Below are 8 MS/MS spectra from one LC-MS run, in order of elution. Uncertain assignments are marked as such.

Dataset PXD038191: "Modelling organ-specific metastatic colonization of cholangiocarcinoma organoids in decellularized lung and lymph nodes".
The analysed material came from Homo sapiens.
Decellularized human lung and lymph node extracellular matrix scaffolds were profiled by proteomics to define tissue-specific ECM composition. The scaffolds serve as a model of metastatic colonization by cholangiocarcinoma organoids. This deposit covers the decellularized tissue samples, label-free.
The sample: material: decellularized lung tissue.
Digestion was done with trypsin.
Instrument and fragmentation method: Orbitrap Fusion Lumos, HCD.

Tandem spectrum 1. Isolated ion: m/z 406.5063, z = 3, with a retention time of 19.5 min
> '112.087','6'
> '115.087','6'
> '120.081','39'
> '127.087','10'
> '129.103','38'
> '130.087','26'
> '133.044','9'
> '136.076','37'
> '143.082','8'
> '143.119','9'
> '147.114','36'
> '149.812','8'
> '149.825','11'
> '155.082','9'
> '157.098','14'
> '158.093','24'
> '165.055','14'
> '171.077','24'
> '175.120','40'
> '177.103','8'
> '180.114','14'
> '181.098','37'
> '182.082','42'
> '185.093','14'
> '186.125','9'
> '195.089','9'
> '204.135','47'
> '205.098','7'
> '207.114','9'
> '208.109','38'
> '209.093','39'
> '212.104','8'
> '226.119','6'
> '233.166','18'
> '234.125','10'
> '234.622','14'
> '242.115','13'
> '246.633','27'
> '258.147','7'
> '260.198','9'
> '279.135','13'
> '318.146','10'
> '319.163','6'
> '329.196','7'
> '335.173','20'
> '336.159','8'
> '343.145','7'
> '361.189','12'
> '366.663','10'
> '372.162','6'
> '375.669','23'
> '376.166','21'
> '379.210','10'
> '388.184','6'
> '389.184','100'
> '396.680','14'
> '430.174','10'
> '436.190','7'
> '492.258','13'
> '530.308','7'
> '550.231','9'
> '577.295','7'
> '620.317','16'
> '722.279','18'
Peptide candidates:
- PNFHGDNC[Carbamidomethyl]EK (90%)
Modified residues: carbamidomethylation on C8 | Chemical formula: C50H72N16O18S | Mass error: +3.2 ppm | Intensity explained: 19% | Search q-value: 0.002 | Order not shown by the fragments: P1-N2, G5-D6, C8-E9
Assignments: 147.114 y1+ +K, 436.190 y3+ +C[Carbamidomethyl]E, 550.231 y4+ +N, 722.279 y6+ +GD, 430.174 y7++ +H, 212.104 b2+ +PN, 129.103 y1-H2O+, 130.087 y1-NH3+, 258.147 y2-H2O+, 120.081 imm. F, 133.044 imm. C(cam)

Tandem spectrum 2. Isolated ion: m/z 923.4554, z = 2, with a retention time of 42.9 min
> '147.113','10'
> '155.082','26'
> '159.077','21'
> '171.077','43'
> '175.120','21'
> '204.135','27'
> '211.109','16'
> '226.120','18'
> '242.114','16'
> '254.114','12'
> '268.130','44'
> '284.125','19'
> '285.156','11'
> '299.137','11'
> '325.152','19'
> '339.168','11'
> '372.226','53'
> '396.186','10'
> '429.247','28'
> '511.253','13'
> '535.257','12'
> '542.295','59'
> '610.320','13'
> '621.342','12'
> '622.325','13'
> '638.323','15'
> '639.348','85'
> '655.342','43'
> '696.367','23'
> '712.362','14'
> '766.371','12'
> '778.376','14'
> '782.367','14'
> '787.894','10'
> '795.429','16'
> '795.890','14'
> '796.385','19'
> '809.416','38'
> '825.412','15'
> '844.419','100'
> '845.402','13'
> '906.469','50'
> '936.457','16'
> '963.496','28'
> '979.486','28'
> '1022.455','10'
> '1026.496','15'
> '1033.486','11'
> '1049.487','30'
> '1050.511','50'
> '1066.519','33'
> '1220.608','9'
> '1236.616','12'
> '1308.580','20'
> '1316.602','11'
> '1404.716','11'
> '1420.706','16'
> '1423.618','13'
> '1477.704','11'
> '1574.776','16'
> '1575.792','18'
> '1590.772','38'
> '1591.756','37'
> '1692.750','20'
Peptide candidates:
- TGP[Oxidation]P[Oxidation]GPSGISGPP[Oxidation]GPP[Oxidation]GPAGK (55%)
- TGPP[Oxidation]GP[Oxidation]SGISGPP[Oxidation]GPP[Oxidation]GPAGK (10%)
Assignments (first sequence): 147.113 y1+ +K, 204.135 y2+ +G, 372.226 y4+ +PA, 429.247 y5+ +G, 542.295 y6+ +P[Oxidation], 639.348 y7+ +P, 696.367 y8+ +G, 809.416 y9+ +P[Oxidation], 906.469 y10+ +P, 963.496 y11+ +G, 1404.716 y16+, 1574.776 y18+ +P[Oxidation]G, 787.894 y18++, 844.419 y19++ +P[Oxidation], 159.077 b2+ +TG, 796.385 b9+, 622.325 y7-NH3+, 1033.486 y12-NH3+, 254.114 b3-H2O+, 778.376 b9-H2O+, 155.082 int. GP, 171.077 int. GP[Oxidation], 211.109 int. PP[Oxidation], 226.120 int. GPA, 242.114 int. GPS, 268.130 int. P[Oxidation]GP, 284.125 int. GP[Oxidation]P[Oxidation], 299.137 int. GPSG, 325.152 int. GPP[Oxidation]G, 339.168 int. P[Oxidation]GPA, 396.186 int. P[Oxidation]GPAG, 1575.792 y18+ iso1

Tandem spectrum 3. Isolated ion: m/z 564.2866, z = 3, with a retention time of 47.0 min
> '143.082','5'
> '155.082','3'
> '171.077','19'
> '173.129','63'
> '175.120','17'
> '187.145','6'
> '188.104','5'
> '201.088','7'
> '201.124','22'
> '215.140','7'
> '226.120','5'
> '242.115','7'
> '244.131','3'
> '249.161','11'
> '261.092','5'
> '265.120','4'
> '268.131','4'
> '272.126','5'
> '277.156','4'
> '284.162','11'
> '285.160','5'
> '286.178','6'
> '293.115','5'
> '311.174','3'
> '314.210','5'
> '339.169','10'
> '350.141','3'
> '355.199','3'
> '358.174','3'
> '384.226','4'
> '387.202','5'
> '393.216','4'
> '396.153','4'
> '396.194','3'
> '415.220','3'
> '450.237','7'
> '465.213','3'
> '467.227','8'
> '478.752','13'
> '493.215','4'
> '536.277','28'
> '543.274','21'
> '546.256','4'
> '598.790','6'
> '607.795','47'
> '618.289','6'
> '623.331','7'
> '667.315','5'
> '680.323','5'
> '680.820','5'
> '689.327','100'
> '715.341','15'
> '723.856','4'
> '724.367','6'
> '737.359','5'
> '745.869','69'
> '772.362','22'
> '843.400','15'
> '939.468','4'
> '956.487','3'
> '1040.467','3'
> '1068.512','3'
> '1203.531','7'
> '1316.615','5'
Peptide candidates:
- SIIYEETNTPRPDR (99%)
Modified residues: none | Chemical formula: C72H115N21O26 | Mass error: +3.4 ppm | Intensity explained: 59% | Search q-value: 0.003 | Order not shown by the fragments: S1-I2, T7-R11, P12-D13
Assignments: 175.120 y1+ +R, 387.202 y3+ +PD, 478.752 y8++, 543.274 y9++ +E, 607.795 y10++ +E, 689.327 y11++ +Y, 745.869 y12++ +I, 201.124 b2+ +SI, 314.210 b3+ +I, 623.331 y5-NH3+, 939.468 y8-NH3+, 1068.512 y9-NH3+, 598.790 y10-H2O++, 680.323 y11-H2O++, 680.820 y11-NH3++, 737.359 y12-NH3++, 173.129 a2+, 249.161 int. IY-CO, 265.120 int. YE-CO, 277.156 int. IY, 293.115 int. YE

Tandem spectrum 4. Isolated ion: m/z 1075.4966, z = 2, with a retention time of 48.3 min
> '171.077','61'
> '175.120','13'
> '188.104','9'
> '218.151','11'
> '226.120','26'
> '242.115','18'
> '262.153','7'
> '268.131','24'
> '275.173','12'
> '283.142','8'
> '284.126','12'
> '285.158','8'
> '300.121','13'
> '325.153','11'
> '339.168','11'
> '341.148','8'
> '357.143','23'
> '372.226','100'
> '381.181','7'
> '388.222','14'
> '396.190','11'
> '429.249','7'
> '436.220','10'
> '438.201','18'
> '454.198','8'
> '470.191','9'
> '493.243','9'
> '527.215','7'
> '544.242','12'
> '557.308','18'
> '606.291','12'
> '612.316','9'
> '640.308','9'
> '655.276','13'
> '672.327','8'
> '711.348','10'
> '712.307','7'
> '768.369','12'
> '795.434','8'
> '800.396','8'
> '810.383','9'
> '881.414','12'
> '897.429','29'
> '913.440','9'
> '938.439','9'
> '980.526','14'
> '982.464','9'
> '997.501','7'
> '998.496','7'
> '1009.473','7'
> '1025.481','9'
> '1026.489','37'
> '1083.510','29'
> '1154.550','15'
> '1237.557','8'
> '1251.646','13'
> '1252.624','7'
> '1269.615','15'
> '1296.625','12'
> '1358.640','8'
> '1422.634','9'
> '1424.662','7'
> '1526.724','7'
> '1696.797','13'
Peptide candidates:
- GEP[Oxidation]GPP[Oxidation]GPAGFAGP[Oxidation]P[Oxidation]GADGQPGAK (70%)
Assignments: 218.151 y2+ +AK, 275.173 y3+ +G, 372.226 y4+ +P, 557.308 y6+ +GQ, 672.327 y7+ +D, 800.396 y9+ +GA, 913.440 y10+ +P[Oxidation], 1026.489 y11+ +P[Oxidation], 1083.510 y12+ +G, 1154.550 y13+ +A, 1358.640 y15+ +GF, 1526.724 y17+ +PA, 1696.797 y19+ +P[Oxidation]G, 897.429 y20++ +P, 982.464 y22++ +P[Oxidation]G, 300.121 b3+ +GEP[Oxidation], 357.143 b4+ +G, 454.198 b5+ +P, 1237.557 b14+, 1009.473 y11-NH3+, 171.077 int. P[Oxidation]G, 226.120 int. QP, 242.115 int. AGP[Oxidation], 268.131 int. P[Oxidation]GP, 283.142 int. GQP, 284.126 int. GP[Oxidation]P[Oxidation], 325.153 int. GPP[Oxidation]G, 339.168 int. P[Oxidation]GPA, 341.148 int. GP[Oxidation]P[Oxidation]G, 381.181 int. P[Oxidation]GPP[Oxidation], 396.190 int. P[Oxidation]GPAG, 436.220 int. PP[Oxidation]GPA, 438.201 int. P[Oxidation]GPP[Oxidation]G, 470.191 int. P[Oxidation]P[Oxidation]GAD, 493.243 int. PP[Oxidation]GPAG, 527.215 int. P[Oxidation]P[Oxidation]GADG

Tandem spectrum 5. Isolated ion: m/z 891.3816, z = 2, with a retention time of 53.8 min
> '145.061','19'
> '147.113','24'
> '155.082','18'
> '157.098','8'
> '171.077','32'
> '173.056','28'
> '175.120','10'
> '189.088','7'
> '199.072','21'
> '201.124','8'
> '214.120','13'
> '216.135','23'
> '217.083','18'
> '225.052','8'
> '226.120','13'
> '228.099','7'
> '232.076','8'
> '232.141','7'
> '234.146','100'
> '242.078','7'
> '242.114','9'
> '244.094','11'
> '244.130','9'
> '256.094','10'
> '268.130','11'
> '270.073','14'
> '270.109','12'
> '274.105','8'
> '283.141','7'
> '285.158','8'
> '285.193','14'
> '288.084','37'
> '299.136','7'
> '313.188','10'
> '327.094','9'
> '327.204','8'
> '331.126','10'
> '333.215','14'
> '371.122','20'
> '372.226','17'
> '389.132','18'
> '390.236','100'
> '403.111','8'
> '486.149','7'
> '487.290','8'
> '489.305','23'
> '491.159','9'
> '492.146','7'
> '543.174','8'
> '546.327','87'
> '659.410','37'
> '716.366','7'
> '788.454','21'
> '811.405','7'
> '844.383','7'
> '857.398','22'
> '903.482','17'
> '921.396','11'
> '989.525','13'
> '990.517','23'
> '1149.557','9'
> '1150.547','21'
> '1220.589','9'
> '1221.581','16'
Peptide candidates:
- GDN[Deamidated]GDTAC[Carbamidomethyl]SN[Deamidated]EIGVGVSK (98%)
Modified residues: deamidation on N3, carbamidomethylation on C8 and deamidation on N10 | Chemical formula: C69H112N20O33S | Mass error: +3.7 ppm | Intensity explained: 71% | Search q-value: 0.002 | Order not shown by the fragments: G1-D2, G4-T6
Assignments: 147.113 y1+ +K, 234.146 y2+ +S, 333.215 y3+ +V, 390.236 y4+ +G, 489.305 y5+ +V, 546.327 y6+ +G, 659.410 y7+ +I, 788.454 y8+ +E, 903.482 y9+ +N[Deamidated], 990.517 y10+ +S, 1150.547 y11+ +C[Carbamidomethyl], 1221.581 y12+ +A, 173.056 b2+ +GD, 288.084 b3+ +N[Deamidated], 216.135 y2-H2O+, 372.226 y4-H2O+, 270.073 b3-H2O+, 327.094 b4-H2O+, 543.174 b6-H2O+, 145.061 a2+, 157.098 int. GV, 189.088 int. DT-CO, 199.072 int. DT-H2O, 214.120 int. GVG, 217.083 int. DT, 226.120 int. GVS-H2O, 232.076 int. AC[Carbamidomethyl], 244.130 int. GVS, 256.094 int. GDT-H2O, 274.105 int. GDT, 313.188 int. GVGV, 327.204 int. IGVG, 389.132 int. N[Deamidated]GDT, 403.111 int. DN[Deamidated]GD

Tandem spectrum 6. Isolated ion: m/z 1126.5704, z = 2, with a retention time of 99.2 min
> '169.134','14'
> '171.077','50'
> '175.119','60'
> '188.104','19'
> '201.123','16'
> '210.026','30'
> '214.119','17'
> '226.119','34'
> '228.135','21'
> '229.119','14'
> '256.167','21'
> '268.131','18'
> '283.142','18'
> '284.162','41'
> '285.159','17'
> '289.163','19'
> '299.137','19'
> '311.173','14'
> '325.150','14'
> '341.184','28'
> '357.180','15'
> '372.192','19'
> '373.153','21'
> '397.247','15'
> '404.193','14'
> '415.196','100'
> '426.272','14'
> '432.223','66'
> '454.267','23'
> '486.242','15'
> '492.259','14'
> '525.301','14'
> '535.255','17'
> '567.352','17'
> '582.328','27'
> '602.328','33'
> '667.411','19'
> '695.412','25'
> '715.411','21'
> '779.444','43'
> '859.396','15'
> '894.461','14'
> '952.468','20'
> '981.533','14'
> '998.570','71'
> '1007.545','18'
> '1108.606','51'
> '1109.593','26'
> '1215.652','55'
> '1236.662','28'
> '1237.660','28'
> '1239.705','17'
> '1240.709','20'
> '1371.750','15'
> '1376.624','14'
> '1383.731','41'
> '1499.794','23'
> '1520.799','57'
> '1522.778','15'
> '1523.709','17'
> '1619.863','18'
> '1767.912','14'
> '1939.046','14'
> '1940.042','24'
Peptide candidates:
- LN[Deamidated]QQ[Deamidated]FVHFTQLDLSYLQR (80%)
- LNQ[Deamidated]Q[Deamidated]FVHFTQLDLSYLQR (15%)
Assignments (first sequence): 175.119 y1+ +R, 779.444 y6+, 894.461 y7+ +D, 1007.545 y8+ +L, 1236.662 y10+ +TQ, 1383.731 y11+ +F, 1520.799 y12+ +H, 1619.863 y13+ +V, 229.119 b2+ +LN[Deamidated], 357.180 b3+ +Q, 201.123 a2+, 1237.660 y10+ iso1

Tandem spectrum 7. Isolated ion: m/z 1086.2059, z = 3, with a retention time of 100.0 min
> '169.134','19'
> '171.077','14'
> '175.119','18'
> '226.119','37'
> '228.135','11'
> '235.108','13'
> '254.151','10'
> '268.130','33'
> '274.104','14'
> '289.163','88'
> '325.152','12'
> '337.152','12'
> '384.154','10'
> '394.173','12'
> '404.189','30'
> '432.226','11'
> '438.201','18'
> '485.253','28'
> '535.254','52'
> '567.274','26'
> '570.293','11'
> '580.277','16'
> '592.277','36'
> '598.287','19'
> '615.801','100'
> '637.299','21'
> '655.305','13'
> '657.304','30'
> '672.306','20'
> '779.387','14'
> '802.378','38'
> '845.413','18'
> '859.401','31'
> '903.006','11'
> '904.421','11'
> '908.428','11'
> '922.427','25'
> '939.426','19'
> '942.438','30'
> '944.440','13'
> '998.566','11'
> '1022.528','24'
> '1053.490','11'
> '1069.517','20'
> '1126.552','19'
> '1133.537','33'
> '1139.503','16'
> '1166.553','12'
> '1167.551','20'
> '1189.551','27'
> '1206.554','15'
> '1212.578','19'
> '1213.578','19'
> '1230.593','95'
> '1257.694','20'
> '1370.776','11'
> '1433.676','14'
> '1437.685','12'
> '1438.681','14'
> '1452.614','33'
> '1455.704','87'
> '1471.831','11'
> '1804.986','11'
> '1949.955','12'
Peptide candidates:
- SC[Carbamidomethyl]RPN[Deamidated]DVTC[Carbamidomethyl]VFDPVHTISHTVISLPTFR (45%)
Assignments: 175.119 y1+ +R, 1257.694 y11+, 1370.776 y12+ +I, 1471.831 y13+ +T, 1804.986 y16+ +PVH, 903.006 y16++, 1212.578 b21++

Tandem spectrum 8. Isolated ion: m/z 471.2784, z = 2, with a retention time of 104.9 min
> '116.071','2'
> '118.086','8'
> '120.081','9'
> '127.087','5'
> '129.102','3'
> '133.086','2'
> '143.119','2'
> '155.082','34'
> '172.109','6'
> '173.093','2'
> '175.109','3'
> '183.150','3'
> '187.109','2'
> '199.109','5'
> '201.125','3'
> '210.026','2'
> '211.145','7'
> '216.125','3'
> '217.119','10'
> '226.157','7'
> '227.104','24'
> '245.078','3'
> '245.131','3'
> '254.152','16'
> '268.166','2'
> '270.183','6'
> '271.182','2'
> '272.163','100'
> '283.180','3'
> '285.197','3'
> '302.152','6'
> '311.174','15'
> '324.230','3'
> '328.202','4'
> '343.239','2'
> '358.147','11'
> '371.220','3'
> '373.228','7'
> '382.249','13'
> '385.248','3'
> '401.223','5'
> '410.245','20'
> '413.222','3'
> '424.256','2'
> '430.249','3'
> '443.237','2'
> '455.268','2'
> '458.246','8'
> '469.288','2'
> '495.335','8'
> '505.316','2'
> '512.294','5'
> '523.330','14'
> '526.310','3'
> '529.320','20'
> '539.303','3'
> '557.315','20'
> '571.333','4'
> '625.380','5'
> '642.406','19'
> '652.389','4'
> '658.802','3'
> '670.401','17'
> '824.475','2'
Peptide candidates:
- FPGVGVLPGV (99%)
Modified residues: none | Chemical formula: C46H72N10O11 | Mass error: +4.3 ppm | Intensity explained: 60% | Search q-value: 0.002 | Order not shown by the fragments: F1-P2
Assignments: 118.086 y1+ +V, 175.109 y2+ +G, 272.163 y3+ +P, 385.248 y4+ +L, 245.131 b2+ +FP, 302.152 b3+ +G, 401.223 b4+ +V, 458.246 b5+ +G, 557.315 b6+ +V, 670.401 b7+ +L, 824.475 b9+ +PG, 254.152 y3-H2O+, 539.303 b6-H2O+, 652.389 b7-H2O+, 373.228 a4+, 430.249 a5+, 529.320 a6+, 642.406 a7+, 268.166 int. LPG, 270.183 int. GVL, 311.174 int. PGVG, 410.245 int. PGVGV, 523.330 int. PGVGVL, 120.081 imm. F